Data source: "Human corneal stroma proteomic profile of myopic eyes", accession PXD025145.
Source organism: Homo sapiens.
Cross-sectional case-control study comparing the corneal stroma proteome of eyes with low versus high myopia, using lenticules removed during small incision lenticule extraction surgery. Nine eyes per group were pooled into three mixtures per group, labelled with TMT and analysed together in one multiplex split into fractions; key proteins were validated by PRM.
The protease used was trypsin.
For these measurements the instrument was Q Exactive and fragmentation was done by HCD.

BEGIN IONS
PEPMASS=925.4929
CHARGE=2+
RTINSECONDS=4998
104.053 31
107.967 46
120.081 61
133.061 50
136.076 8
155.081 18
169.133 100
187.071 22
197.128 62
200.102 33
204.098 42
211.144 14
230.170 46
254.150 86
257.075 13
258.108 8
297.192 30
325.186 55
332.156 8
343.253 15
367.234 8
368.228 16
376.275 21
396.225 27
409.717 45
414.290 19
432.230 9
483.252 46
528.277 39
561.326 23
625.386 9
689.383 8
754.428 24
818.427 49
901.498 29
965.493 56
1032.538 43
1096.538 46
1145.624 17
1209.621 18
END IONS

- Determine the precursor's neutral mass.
  Take the m/z, subtract 1.00728, multiply what remains by 2, and you get 1848.971 Da.

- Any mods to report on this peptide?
  Yes, the peptide bears a TMT 6/10/11-plex tag on the N-terminus and oxidation on M3.

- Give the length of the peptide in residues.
  It contains 15 residues.

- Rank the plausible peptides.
  (+229.16)-LAM(+15.99)QEFMILPVGAAN
Assignment confidence: very strong, 99%
Also possible: none

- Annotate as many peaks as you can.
  104.05: imm(M), 120.08: imm(F), 133.06: y_1, 169.13: internal-PV-28, 187.07: y_2-17, 197.13: internal-PV, 200.10: internal-GAA, 204.10: y_2, 211.14: internal-LP, 230.17: cleaved tag, 254.15: internal-PVG, 258.11: y_3-17, 325.19: internal-PVGA, 332.16: y_4, 343.25: b_1, 367.23: internal-LPVG, 396.23: internal-PVGAA, 414.29: b_2, 528.28: y_6, 561.33: b_3, 625.39: b_4-64, 689.38: b_4, 754.43: b_5-64, 818.43: b_5, 901.50: b_6-64, 965.49: b_6, 1032.54: b_7-64, 1096.54: b_7, 1145.62: b_8-64, 1209.62: b_8

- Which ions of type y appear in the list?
  y1, y2, y4 and y6.

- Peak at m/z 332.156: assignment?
  The identity of the m/z 332.156 peak is y_4: the last 4 residues (GAAN), charge 1+.

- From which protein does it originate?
  Alpha-enolase (ENO1, P06733), residues 163 to 177.

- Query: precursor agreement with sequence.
  Error in ppm: +1.7 (calculated m/z 925.4913).